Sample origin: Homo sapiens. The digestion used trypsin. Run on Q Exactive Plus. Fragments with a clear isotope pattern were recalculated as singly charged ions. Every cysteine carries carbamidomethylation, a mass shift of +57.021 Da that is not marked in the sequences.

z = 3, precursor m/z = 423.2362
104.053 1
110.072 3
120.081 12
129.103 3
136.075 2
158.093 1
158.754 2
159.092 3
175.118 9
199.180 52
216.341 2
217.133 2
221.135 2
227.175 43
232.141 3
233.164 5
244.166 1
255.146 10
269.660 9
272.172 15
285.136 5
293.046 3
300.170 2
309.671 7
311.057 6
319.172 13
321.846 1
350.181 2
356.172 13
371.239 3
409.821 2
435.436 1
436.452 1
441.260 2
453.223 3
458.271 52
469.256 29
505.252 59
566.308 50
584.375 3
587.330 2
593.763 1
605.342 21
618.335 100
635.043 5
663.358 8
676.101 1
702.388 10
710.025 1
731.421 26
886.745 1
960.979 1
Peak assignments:
175.118,y1 +R
272.172,y2 +P
371.239,y3 +V
458.271,y4 +S
605.342,y5 +F
702.388,y6 +P
285.136,b2 +FH
356.172,b3 +A
469.256,b4 +L
566.308,b5 +P
663.358,b6 +P
158.093,y1-NH3
255.146,y2-NH3
587.330,y5-H2O
441.260,a4
110.072,Imm-H
120.081,Imm-F
Possible peptides:
#1 FHALPPFSVPR - 99%
PTMs: none | Molecular formula: C62H90N16O13 | Monoisotopic mass: 1266.6873 Da | Precursor mass error: -0.4 ppm | Explained intensity: 40% | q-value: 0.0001 | Measured neutral mass: 1266.687 Da | Order not shown by the fragments: F1-H2